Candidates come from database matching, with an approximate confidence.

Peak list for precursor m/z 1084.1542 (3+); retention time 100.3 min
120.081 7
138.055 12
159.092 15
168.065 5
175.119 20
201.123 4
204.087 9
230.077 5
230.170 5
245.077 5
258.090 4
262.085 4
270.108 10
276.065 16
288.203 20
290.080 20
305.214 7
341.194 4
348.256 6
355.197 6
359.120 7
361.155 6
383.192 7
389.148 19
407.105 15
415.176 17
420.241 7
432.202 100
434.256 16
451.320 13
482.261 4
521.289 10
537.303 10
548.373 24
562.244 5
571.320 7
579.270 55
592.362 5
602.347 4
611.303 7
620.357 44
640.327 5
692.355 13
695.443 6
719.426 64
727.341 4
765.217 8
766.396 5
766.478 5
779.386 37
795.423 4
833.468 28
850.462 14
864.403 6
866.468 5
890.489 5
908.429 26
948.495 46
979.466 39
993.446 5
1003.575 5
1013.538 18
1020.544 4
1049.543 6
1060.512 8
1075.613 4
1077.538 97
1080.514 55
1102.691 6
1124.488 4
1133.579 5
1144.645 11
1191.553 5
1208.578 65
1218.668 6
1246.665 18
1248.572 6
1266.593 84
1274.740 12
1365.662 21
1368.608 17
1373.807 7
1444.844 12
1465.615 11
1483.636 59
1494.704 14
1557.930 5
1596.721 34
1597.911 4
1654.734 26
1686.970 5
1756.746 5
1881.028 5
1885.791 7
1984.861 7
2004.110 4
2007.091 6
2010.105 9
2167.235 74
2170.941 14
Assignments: 175.12 (y1+), 432.20 (y3+), 579.27 (y4+), 692.36 (y5+), 779.39 (y6+), 908.43 (y7+), 979.47 (y8+), 1080.51 (y9+), 1266.59 (y10+), 1365.66 (y11+), 1494.70 (y12+), 1654.73 (y13+), 434.26 (b1+), 521.29 (b2+), 620.36 (b3+), 719.43 (b4+), 833.47 (b5+), 948.50 (b6+), 1077.54 (b7+), 1208.58 (b8+), 1368.61 (b9+), 1483.64 (b10+), 1596.72 (b11+), 1756.75 (b12+), 1885.79 (b13+), 1984.86 (b14+), 2170.94 (b15+), 415.18 (y3-NH3+), 562.24 (y4-NH3+), 1248.57 (y10-H2O+), 602.35 (b3-H2O+), 1060.51 (b7-NH3+), 1191.55 (b8-NH3+), 1465.62 (b10-H2O+), 592.36 (a3+), 1049.54 (a7+), 201.12 (internal SL), 230.08 (internal ND), 245.08 (internal DE), 258.09 (internal PC[+57.0215]), 262.09 (internal C[+57.0215]E-CO), 276.07 (internal C[+57.0215]D), 290.08 (internal C[+57.0215]E), 359.12 (internal NDE), 389.15 (internal C[+57.0215]DI), 407.11 (internal MC[+57.0215]D), 120.08 (Imm-F), 159.09 (Imm-W), 305.21 (whole tag)
Plausible peptides: {"[+304.2071]-ESVVNDEMC[+57.0215]DIC[+57.0215]EVWTAESLFPC[+57.0215]R": 0.99}
Modifications: a TMTpro tag on the N-terminus, carbamidomethylation on C9, carbamidomethylation on C12 and carbamidomethylation on C23 | Theoretical neutral mass: 3249.4411 Da | Precursor mass error: -0.1 ppm | Share of listed intensity explained: 72% | Backbone bonds with an ion: 22 of 23 | Source protein: PHD finger protein 24 (Phf24, A0A8I6GMB9) | Neutral mass: 3249.441 Da

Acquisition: The sample analysed here came from Rattus norvegicus. Sample details: material: hippocampus; time: aged (70 weeks old at start); tmt mix: ethanol gavage and water gavage rats; fraction: 17. Proteins were proteolysed with trypsin. Mass spectrometer: Q Exactive HF.